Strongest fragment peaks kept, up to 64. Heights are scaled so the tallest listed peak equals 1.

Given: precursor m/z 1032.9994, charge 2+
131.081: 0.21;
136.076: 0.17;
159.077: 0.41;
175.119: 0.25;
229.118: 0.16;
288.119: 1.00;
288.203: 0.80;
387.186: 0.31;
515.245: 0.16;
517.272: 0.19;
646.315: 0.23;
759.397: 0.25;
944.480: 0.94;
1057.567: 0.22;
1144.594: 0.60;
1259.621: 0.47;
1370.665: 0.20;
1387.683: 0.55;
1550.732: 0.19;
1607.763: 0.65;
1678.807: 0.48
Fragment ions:
a2: 131.08
imm. Y: 136.08
b2: 159.08
y1: 175.12
int(EV): 229.12
b3: 288.12
y2: 288.20
b4: 387.19
b6: 515.25
y4: 517.27
y5: 646.32
y6: 759.40
y8: 944.48
y9: 1057.57
y10: 1144.59
y11: 1259.62
y12-17: 1370.67
y12: 1387.68
y13: 1550.73
y14: 1607.76
y15: 1678.81
Sequence: SAEVAGYQDSIGQLENDLR (confidence 0.99)
Modified residues: none | Molecular formula: C86H137N25O34 | Calculated mass: 2063.9760 Da | Intensity explained: 100% | Bonds covered: 15 of 18 | Measured neutral mass: 2063.984 Da | Stretches of unproven order: S1-A2, G12-Q13, N16-D17

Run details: Organism: Homo sapiens. Experimental condition: clinical group: histologically normal; time: adult; material: frontal cortex; extract: basic reversed-phase peptide fractionation; method: basic reversed-phase fractionation, LTQ Orbitrap Elite; fraction: 12. Fragmentation method: HCD.